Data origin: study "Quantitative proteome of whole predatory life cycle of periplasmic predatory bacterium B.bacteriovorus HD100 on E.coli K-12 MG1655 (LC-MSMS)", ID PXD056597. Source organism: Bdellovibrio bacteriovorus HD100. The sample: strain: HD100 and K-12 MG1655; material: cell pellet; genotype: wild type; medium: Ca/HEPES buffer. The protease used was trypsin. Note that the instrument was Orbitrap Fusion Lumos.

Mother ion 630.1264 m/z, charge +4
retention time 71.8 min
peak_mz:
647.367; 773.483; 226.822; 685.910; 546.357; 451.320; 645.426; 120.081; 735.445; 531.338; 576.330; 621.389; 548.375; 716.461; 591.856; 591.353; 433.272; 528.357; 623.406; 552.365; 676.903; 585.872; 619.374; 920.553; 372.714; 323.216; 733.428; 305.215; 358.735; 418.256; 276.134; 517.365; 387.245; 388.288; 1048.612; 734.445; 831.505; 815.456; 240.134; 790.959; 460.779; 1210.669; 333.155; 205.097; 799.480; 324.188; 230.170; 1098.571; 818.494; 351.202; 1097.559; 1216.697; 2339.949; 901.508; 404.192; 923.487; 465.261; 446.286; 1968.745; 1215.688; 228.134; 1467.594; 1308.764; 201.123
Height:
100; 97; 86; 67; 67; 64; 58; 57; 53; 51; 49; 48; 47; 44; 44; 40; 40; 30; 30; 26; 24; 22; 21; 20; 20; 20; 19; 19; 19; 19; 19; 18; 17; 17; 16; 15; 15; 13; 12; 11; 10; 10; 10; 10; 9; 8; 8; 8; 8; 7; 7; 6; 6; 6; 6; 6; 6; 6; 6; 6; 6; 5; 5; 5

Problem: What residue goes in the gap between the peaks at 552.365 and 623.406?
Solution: The residue mass of alanine (A) is 71.037, which matches the gap of 71.041.

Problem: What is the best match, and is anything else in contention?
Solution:
* (+304.21)-QLVAGFQVEADK(+304.21)ATK(+304.21) (near certain)

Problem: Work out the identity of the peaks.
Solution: y1 +K(+304.21) at 451.320; y2 +T at 552.365; y3 +A at 623.406; y4^2 +K(+304.21) at 528.357; y5^2 +D at 585.872; y6^2 +A at 621.389; y7^2 +E at 685.910; y8^2 +V at 735.445; y9^2 +Q at 799.480; b1 +(+304.21)-Q at 433.272; b2 +L at 546.357; b3 +V at 645.426; b4 +A at 716.461; b5 +G at 773.483; b6 +F at 920.553; b7 +Q at 1048.612; y7-H2O^2 at 676.903; y9-NH3^2 at 790.959; internal GF at 205.097; internal QV at 228.134; internal FQ at 276.134; internal GFQ at 333.155; internal AGFQ at 404.192; internal ADK(+304.21) at 619.374; imm. F at 120.081; whole tag at 305.215

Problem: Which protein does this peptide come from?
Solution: Aconitate hydratase (acnA, Q6MIH9), residues 397 to 411.

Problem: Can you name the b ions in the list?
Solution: b1, b2, b3, b4, b5, b6 and b7.

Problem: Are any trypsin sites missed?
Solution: Missed cleavages: 1; C-terminal to K12.